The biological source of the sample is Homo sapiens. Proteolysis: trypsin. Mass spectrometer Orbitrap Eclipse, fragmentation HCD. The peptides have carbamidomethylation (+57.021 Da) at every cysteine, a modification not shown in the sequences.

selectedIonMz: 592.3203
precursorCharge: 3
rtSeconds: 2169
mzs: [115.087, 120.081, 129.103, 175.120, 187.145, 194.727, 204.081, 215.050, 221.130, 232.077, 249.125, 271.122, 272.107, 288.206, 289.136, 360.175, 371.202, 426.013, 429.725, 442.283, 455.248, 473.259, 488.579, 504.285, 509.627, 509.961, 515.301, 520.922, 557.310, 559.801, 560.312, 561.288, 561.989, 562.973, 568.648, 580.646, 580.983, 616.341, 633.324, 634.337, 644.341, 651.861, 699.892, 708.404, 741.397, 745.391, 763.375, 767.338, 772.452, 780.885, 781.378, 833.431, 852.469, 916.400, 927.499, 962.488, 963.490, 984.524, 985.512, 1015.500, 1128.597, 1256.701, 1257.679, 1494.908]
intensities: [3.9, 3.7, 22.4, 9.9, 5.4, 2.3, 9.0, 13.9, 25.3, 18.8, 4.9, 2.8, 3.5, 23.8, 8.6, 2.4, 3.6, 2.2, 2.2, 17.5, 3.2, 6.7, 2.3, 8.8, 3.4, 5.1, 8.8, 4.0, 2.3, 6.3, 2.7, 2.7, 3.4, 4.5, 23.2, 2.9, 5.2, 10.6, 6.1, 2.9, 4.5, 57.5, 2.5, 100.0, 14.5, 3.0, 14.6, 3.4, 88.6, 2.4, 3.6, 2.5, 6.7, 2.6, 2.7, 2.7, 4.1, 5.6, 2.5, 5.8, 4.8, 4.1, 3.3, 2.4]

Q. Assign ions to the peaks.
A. 175.120 (y1), 204.081 (a2), 232.077 (b2), 288.206 (y2), 289.136 (internal CK), 360.175 (b3), 455.248 (b4-H2O), 473.259 (b4), 504.285 (y4), 515.301 (y13 3+), 559.801 (y9 2+), 568.648 (y14 3+), 616.341 (y10 2+), 633.324 (y5), 651.861 (y11 2+), 699.892 (y12-NH3 2+), 708.404 (y12 2+), 772.452 (y13 2+), 852.469 (y14 2+), 962.488 (y8)

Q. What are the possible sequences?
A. ACKLAIRESIESEIR
Probability correct: 0.99
Apparently also in the isolation window: TFSDTTHGSVPSDPLGR (3+, m/z 591.95): 249.125 (b2), 442.283 (y4), 557.310 (y5), 644.341 (y6), 741.397 (y7), 927.499 (y9), 984.524 (y10)